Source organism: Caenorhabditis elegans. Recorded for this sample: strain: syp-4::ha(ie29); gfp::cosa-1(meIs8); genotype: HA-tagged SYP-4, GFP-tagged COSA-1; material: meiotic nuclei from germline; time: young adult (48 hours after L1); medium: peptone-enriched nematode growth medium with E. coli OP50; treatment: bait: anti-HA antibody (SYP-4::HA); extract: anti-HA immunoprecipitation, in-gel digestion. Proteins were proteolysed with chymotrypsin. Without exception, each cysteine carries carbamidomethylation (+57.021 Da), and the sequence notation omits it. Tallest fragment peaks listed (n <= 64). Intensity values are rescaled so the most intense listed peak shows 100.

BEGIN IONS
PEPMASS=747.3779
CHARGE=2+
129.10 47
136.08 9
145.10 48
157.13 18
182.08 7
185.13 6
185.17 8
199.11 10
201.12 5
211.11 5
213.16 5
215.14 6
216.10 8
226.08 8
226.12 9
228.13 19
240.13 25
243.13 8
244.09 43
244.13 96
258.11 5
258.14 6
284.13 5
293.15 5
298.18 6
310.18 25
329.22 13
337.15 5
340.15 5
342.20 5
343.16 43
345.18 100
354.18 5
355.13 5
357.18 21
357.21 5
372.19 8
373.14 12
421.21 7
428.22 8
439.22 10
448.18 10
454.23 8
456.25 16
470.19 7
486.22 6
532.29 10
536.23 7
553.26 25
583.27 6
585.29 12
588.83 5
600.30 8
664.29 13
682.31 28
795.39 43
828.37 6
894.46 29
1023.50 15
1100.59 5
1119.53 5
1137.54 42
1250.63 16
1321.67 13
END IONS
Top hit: TAAINEVIENEKY
Confidence: firm
Mods: none
Molecular formula: C65H104N16O24
Mass error: +0.2 ppm
Matched intensity: 76%
Bonds covered: 11 of 12
Precursor neutral mass: 1492.741 Da
Explained peaks: imm Y (136.08), a2 (145.10), int AI-CO (157.13), y1 (182.08), int AI (185.13), int VI-CO (185.17), int VI (213.16), int IE-CO (215.14), int NE-CO (216.10), int NE-H2O (226.08), b3-H2O (226.12), int IN (228.13), int EK-H2O (240.13), int IE (243.13), int NE (244.09), b3 (244.13), int EK (258.14), y2-NH3 (293.15), y2 (310.18), a4 (329.22), int EVI (342.20), int NEV (343.16), int NEK-H2O (354.18), int ENE-H2O (355.13), int INE (357.18), b4 (357.21), int NEK (372.19), int ENE (373.14), y3-H2O (421.21), int AINE (428.22), y3 (439.22), b5-NH3 (454.23), int INEV (456.25), int IENE (486.22), y4-NH3 (536.23), y4 (553.26), b6-NH3 (583.27), b6 (600.30), y5-H2O (664.29), y5 (682.31), y6 (795.39), y7 (894.46), y8 (1023.50), y9-H2O (1119.53), y9 (1137.54), y10 (1250.63), y11 (1321.67)